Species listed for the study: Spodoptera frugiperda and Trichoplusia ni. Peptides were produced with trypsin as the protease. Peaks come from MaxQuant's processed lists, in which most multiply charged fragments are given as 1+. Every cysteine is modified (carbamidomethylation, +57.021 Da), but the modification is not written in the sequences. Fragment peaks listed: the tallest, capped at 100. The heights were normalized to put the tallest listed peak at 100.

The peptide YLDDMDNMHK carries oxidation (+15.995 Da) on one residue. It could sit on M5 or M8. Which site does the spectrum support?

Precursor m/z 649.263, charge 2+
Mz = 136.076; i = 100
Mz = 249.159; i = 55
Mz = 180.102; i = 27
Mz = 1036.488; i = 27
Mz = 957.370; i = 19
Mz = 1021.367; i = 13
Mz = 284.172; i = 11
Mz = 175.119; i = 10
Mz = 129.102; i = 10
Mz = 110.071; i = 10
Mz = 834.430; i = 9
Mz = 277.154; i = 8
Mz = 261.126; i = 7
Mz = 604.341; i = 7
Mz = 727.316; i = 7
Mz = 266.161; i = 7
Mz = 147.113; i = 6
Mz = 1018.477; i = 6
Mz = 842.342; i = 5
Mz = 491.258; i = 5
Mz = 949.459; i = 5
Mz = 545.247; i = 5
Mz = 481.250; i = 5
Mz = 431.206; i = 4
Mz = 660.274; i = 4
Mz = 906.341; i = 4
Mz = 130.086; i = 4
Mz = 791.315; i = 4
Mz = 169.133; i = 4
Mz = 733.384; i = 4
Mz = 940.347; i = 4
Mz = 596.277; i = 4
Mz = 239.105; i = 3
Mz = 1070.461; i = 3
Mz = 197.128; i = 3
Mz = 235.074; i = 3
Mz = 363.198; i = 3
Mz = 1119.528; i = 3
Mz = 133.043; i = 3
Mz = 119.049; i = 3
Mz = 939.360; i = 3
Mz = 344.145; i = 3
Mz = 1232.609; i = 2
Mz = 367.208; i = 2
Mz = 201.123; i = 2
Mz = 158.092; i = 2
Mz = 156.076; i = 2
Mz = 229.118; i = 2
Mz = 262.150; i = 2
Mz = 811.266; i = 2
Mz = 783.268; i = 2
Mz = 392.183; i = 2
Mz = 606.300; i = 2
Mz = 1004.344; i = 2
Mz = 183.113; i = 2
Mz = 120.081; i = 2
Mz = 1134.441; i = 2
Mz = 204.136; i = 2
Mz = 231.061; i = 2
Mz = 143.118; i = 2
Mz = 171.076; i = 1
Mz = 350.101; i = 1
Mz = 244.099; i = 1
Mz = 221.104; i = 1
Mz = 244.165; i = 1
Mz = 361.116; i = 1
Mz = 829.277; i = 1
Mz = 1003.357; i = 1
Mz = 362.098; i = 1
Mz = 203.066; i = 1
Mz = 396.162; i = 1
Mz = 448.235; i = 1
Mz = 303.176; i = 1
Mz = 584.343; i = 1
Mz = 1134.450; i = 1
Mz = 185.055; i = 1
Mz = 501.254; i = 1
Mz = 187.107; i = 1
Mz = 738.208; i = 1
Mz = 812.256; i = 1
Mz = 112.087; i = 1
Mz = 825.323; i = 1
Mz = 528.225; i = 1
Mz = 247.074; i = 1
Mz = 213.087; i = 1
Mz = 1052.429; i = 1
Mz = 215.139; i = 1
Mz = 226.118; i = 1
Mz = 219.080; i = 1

The modification sits at M8, so the peptide is YLDDMDNM(ox)HK. M8 fits y3 at 431.206, y4 at 545.247 and y5 at 660.274; the alternative, M5, fails to.

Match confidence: 0.99
Peak annotations: 110.07 is imm(H), 129.10 is y1-H2O, 130.09 is y1-NH3, 136.08 is imm(Y), 147.11 is y1, 201.12 is int(LD-CO), 203.07 is int(DD-CO), 219.08 is int(DM-CO), 229.12 is int(LD), 231.06 is int(DD), 247.07 is int(DM), 249.16 is a2, 266.16 is y2-H2O, 277.15 is b2, 284.17 is y2, 344.15 is int(LDD), 361.12 is int(MDN), 362.10 is int(DDM), 367.21 is y3-CH4SO, 392.18 is b3, 396.16 is y6++, 431.21 is y3, 481.25 is y4-CH4SO, 528.23 is y4-NH3, 545.25 is y4, 596.28 is y5-CH4SO, 660.27 is y5, 727.32 is y6-CH4SO, 791.32 is y6, 842.34 is y7-CH4SO, 906.34 is y7, 957.37 is y8-CH4SO, 1003.36 is y8-H2O, 1004.34 is y8-NH3, 1021.37 is y8, 1070.46 is y9-CH4SO, 1134.45 is y9